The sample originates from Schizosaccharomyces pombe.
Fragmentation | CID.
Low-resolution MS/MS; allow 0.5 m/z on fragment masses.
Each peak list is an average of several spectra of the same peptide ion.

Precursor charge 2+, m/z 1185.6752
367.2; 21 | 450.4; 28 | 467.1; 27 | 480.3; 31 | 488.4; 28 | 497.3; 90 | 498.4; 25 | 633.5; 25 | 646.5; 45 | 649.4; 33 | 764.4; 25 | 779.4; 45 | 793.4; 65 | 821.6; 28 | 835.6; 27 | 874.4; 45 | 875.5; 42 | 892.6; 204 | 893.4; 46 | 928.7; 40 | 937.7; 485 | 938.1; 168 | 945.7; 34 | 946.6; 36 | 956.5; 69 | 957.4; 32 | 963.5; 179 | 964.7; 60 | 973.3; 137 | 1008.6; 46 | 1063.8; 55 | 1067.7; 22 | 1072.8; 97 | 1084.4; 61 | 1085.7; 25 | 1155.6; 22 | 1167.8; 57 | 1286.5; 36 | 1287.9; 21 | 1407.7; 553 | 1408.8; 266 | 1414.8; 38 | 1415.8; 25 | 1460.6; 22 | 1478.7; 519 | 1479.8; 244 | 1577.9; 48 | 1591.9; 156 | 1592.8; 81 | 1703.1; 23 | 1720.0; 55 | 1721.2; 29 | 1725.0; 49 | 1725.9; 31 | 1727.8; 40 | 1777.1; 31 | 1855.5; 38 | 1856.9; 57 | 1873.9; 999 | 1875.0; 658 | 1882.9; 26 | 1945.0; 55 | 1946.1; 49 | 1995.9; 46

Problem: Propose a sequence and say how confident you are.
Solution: LIQAAPGQIAPILQYFGTLLDK, very strong

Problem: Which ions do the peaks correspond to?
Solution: 488.4 (y_4), 793.4 (y_7 +FGT), 956.5 (y_8 +Y), 1084.4 (y_9 +Q), 1407.7 (y_12 +PIL), 1478.7 (y_13 +A), 1591.9 (y_14 +I), 1720.0 (y_15 +Q), 1873.9 (y_17 +PG), 937.7 (y_17^2), 1945.0 (y_18 +A), 973.3 (y_18^2), 1008.6 (y_19^2 +A), 1072.8 (y_20^2 +Q), 497.3 (b_5), 779.4 (b_8 +PGQ), 892.6 (b_9 +I), 963.5 (b_10 +A), 1414.8 (b_14), 1577.9 (b_15 +Y), 1725.0 (b_16 +F), 1882.9 (b_18 +GT), 1856.9 (y_17-NH3), 480.3 (b_5-NH3), 874.4 (b_9-H2O), 946.6 (b_10-NH3), 1155.6 (b_12-H2O), 498.4 (b_5 isotope), 893.4 (b_9 isotope), 957.4 (y_8 isotope), 1408.8 (y_12 isotope), 1415.8 (b_14 isotope), 1479.8 (y_13 isotope), 1592.8 (y_14 isotope), 1721.2 (y_15 isotope), 1725.9 (b_16 isotope), 1875.0 (y_17 isotope), 1946.1 (y_18 isotope)

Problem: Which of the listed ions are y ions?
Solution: y4, y7, y8, y9, y12, y13, y14, y15, y17, y18, y19 and y20.

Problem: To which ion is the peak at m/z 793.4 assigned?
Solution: m/z 793.4 corresponds to y_7, i.e. the last 7 residues (FGTLLDK), charge 1+.

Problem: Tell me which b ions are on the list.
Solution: b5, b8, b9, b10, b14, b15, b16 and b18.